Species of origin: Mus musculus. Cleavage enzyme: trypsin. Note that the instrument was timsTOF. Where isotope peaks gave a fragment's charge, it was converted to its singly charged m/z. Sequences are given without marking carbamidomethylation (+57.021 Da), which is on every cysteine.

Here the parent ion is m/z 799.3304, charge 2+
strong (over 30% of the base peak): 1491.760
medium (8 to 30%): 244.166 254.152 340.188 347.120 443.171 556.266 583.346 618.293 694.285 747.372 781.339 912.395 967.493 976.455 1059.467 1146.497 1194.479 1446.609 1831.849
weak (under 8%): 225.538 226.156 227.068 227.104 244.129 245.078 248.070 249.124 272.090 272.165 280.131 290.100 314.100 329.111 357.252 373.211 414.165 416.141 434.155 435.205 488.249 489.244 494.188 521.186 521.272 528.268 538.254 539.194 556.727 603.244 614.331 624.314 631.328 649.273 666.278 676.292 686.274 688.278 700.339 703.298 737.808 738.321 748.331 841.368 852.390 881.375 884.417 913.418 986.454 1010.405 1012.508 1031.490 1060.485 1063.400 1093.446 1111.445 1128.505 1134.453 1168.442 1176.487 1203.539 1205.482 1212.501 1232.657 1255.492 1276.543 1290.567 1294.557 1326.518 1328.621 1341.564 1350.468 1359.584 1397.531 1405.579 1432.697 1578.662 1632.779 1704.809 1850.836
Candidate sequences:
1. VTAASGHCGAFSGSDSS	almost certain, 99%
Elemental formula: C63H96N20O27S; Theoretical neutral mass: 1596.6474 Da; Precursor error: -0.8 ppm; Intensity explained: 28%; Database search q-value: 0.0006; From protein: Constitutive coactivator of PPAR-gamma-like protein 1 (FAM120A, Q6A0A9); Precursor neutral mass: 1596.646 Da; Peptide ends: one end was not made by the enzyme; Order not fixed by the main ion series: V1-T2, G6-H7, C8-G9
Fragment annotation: internal TAA = 244.129 | a3 = 244.166 | b3-H2O = 254.152 | b3 = 272.165 | y3-H2O = 290.100 | internal SGSD = 347.120 | y5-H2O = 434.155 | y6-H2O = 521.186 | y6 = 539.194 | b7 = 624.314 | y7 = 686.274 | b15-H2O++ = 694.285 | b15++ = 703.298 | b16-H2O++ = 737.808 | b9 = 841.368 | b10 = 912.395 | b11 = 1059.467 | b12-H2O = 1128.505 | b12 = 1146.497 | y12 = 1168.442 | b13 = 1203.539 | y13 = 1255.492 | b14 = 1290.567 | y14 = 1326.518 | y15 = 1397.531 | b15 = 1405.579